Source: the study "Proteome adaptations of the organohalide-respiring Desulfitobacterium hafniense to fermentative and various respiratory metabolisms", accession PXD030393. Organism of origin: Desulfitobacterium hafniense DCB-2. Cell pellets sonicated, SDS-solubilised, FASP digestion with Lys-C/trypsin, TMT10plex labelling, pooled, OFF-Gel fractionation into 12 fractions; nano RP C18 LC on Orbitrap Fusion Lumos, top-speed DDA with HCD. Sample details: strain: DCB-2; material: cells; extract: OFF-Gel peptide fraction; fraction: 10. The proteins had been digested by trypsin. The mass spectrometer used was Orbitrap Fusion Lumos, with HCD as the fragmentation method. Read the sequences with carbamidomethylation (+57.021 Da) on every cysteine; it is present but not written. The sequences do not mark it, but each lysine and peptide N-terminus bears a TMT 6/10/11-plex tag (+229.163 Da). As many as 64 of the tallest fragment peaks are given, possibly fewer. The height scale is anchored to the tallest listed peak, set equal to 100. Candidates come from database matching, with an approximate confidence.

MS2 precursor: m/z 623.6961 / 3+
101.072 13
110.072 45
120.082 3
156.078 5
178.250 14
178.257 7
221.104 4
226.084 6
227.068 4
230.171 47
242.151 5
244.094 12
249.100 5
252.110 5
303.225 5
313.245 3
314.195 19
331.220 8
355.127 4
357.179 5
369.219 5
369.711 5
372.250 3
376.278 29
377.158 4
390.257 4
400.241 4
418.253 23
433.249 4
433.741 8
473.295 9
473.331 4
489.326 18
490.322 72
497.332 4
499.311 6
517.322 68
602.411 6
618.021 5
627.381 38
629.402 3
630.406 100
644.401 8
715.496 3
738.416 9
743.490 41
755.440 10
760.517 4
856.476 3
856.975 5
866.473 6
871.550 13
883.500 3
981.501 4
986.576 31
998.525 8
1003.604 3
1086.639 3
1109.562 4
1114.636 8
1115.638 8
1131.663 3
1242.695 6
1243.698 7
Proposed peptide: TSVLLQDQQHNK
Match confidence: very strong, 99%
Modifications: only the fixed ones; Backbone bonds with an ion: 11 of 11; Source protein: Histone deacetylase superfamily (Dhaf_2733, B8FWE7); Observed mass: 1868.066 Da; Order not fixed by the main ion series: none
Assignments: b4 at 630.406, y2 at 490.322, b3 at 517.322, cleaved tag at 230.171, imm H at 110.072, b5 at 743.490, y3 at 627.381, b7 at 986.576, y1 at 376.278, b2 at 418.253, y3^2 at 314.195, a3 at 489.326, b6 at 871.550, imm Q at 101.072, QD internal at 244.094, y4 at 755.440, y2-NH3 at 473.295, y4-NH3 at 738.416, y5-NH3^2 at 433.741, y6 at 998.525, b1 at 331.220, b8 isotope at 1115.638, b8 at 1114.636, b9 isotope at 1243.698, b3-H2O at 499.311, b9 at 1242.695, y5-NH3 at 866.473, a4 at 602.411, LQD internal at 357.179, HN internal at 252.110, LQ internal at 242.151, a1 at 303.225, precursor-NH3^3 at 618.021, y4-NH3^2 at 369.711, y7-NH3 at 1109.562, b2-H2O at 400.241, a2 at 390.257, y6-NH3 at 981.501, a5 at 715.496, a8 at 1086.639, y5 at 883.500